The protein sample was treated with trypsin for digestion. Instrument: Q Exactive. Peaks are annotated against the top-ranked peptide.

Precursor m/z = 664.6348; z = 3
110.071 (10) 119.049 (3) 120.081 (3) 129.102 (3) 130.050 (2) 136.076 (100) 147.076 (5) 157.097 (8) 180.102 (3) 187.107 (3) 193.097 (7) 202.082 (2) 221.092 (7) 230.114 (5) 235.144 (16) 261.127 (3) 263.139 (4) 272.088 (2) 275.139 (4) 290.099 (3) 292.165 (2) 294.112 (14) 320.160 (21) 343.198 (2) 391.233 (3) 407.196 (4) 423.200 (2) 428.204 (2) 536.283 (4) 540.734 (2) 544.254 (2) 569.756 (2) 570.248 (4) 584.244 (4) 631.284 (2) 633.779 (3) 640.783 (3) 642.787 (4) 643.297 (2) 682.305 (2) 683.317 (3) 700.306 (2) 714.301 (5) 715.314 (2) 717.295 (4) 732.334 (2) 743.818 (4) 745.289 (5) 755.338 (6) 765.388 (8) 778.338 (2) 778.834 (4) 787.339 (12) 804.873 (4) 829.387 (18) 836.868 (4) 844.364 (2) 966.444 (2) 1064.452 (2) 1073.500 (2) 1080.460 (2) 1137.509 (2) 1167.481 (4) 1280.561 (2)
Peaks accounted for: y1 +Q (147.08) | y2 +M(+15.99) (294.11) | y3 +L (407.20) | y4 +H (544.25) | y5 +S (631.28) | y6 +T (732.33) | y7 +P (829.39) | y8 +H (966.44) | y10 +GN (1137.51) | y11 2+ +F (642.79) | y12 2+ +D (700.31) | y13 2+ +S (743.82) | y14 2+ +S (787.34) | y15 2+ +V (836.87) | b2 +VG (157.10) | b3 +Y (320.16) | y1-NH3 (130.05) | y2-CH4SO (230.11) | y3-CH4SO (343.20) | y6-NH3 (715.31) | y7-CH4SO (765.39) | y14-CH4SO 2+ (755.34) | y14-H2O 2+ (778.34) | y15-CH4SO 2+ (804.87) | a2 (129.10) | a3 (292.17) | p-CH4SO 3+ (643.30) | internal VS (187.11) | internal GY-CO (193.10) | internal GY (221.09) | internal YV-CO (235.14) | internal LM(+15.99) (261.13) | internal YV (263.14) | internal SSD-H2O (272.09) | internal SSD (290.10) | internal HPTS (423.20) | internal PTSHL (536.28) | internal PTSHLM(+15.99) (683.32) | imm H (110.07) | imm F (120.08) | imm Y (136.08) | y14-H2O 2+ 13C (778.83)
First choice: VGYVSSDFGNHPTSHLM(+15.99)Q [secure, 99%]
Theoretical neutral mass: 1990.8843 Da; Precursor mass error: -0.9 ppm; Share of listed intensity explained: 82%; Bond coverage: 15 of 17; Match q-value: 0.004; Peptide ends: one end was not made by the enzyme; Order taken from the database: V1-G2, G9-N10